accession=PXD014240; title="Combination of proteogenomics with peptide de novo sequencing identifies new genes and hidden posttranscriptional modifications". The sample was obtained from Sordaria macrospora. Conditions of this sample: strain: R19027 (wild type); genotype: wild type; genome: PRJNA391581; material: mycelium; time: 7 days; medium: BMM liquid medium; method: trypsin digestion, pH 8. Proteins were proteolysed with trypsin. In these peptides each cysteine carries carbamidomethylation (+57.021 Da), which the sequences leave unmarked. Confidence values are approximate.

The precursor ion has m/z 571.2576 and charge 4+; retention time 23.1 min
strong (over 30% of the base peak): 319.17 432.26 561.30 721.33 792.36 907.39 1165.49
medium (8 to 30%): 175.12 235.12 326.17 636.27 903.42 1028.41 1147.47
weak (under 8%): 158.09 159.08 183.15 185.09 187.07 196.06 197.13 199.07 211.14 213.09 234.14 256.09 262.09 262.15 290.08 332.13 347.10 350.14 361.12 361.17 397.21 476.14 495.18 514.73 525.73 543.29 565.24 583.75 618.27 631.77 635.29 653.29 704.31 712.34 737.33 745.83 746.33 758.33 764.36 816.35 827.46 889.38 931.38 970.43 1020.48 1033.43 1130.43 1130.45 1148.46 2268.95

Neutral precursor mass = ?
The calculation (m/z − 1.00728) × 4 returns 2281.001 Da.

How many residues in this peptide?
The peptide has 22 residues.

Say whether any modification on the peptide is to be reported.
No, there is none to report.

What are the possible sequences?
HPDTGGAKGDNDPIDACEIGSR [99%]

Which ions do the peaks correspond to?
175.12: y(1), 262.15: y(2), 319.17: y(3), 432.26: y(4), 561.30: y(5), 721.33: y(6), 361.17: y(6)²⁺, 792.36: y(7), 907.39: y(8), 1020.48: y(9), 235.12: b(2), 350.14: b(3), 565.24: b(6), 636.27: b(7), 764.36: b(8), 525.73: b(11)²⁺, 1165.49: b(12), 631.77: b(13)²⁺, 745.83: b(15)²⁺, 543.29: y(5)-H2O, 704.31: y(6)-NH3, 889.38: y(8)-H2O, 332.13: b(3)-H2O, 618.27: b(7)-H2O, 1033.43: b(11)-NH3, 1147.47: b(12)-H2O, 1148.46: b(12)-NH3, 159.08: int. TG, 183.15: int. PI-CO, 185.09: int. PD-CO, 187.07: int. DA, 211.14: int. PI, 213.09: int. PD, 262.09: int. CE-CO, 290.08: int. CE, 326.17: int. DPI, 347.10: int. DAC, 361.12: int. ACE, 397.21: int. PIDA, 476.14: int. DACE